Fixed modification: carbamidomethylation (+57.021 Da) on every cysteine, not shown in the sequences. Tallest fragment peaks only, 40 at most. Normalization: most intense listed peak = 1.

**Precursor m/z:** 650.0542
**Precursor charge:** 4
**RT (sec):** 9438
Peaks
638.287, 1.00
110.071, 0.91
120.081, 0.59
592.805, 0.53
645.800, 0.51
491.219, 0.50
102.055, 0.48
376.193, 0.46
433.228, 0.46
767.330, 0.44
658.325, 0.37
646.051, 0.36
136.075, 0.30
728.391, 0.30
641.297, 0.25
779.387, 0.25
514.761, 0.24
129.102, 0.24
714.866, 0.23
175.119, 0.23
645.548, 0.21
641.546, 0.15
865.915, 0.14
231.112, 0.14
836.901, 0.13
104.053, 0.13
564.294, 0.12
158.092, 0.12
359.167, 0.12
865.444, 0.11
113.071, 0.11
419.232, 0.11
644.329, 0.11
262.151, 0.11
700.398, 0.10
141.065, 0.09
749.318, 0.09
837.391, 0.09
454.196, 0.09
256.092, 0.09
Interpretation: KGDTLNVHYVGMLEDGTEFDNSR 0.99
Mods: none
Theoretical neutral mass: 2596.1864 Da
Precursor error: +0.5 ppm
Share of listed intensity explained: 86%
Bond coverage: 15 of 22
Stretches of unproven order: K1-V7, G16-T17
Annotation: 102.055 Imm-E, 104.053 Imm-M, 110.071 Imm-H, 120.081 Imm-F, 136.075 Imm-Y, 158.092 y1-NH3, 175.119 y1, 262.151 y2, 359.167 y3-NH3, 376.193 y3, 433.228 b8²⁺, 454.196 y8-H2O²⁺, 491.219 y4, 514.761 b9²⁺, 564.294 b10²⁺, 592.805 b11²⁺, 638.287 y5, 645.548 precursor-H2O⁴⁺, 645.800 precursor-NH3⁴⁺, 646.051 precursor-NH3⁴⁺+i, 658.325 b12²⁺, 700.398 a7, 714.866 b13²⁺, 728.391 b7, 749.318 y6-H2O, 767.330 y6, 779.387 b14²⁺, 836.901 b15²⁺, 865.444 b8

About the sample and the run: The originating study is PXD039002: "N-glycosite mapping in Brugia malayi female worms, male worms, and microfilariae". This one is from Brugia malayi. Sample conditions: material: whole worms; time: adult male; treatment: PNGase F deglycosylation in 18O water; extract: total tryptic peptides (no enrichment). Protease for the digest: trypsin. Instrument for these spectra: Q Exactive.